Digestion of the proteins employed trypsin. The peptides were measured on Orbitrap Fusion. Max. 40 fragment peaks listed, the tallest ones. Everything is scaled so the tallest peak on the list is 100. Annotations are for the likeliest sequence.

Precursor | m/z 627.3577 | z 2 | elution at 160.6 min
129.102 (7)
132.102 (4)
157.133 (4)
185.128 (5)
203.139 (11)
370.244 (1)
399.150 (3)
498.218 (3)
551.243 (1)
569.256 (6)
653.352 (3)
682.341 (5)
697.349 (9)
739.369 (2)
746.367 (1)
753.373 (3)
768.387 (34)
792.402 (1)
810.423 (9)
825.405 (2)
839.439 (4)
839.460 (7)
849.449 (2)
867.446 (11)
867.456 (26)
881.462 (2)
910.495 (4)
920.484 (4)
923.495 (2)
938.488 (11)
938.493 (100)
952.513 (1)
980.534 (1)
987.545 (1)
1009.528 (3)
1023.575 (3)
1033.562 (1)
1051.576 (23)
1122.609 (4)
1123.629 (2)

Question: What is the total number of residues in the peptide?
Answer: Number of residues: 13.

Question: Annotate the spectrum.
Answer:
- y1 +L, 132.102
- y2 +A, 203.139
- b4, 370.244
- b8, 768.387
- b9 +V, 867.456
- b10 +A, 938.493
- b11 +L, 1051.576
- b12 +A, 1122.609
- y2-H2O, 185.128
- b9-H2O, 849.449
- b10-H2O, 920.484
- b11-H2O, 1033.562
- a9, 839.460
- a10, 910.495
- a11, 1023.575
- int PGED, 399.150
- int PGEDV, 498.218
- int PGEDVA, 569.256

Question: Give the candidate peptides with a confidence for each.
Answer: AGLKPGEDVALAL
Match confidence: near certain

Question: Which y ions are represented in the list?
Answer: y1 and y2.

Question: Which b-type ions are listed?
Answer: b4, b8, b9, b10, b11 and b12.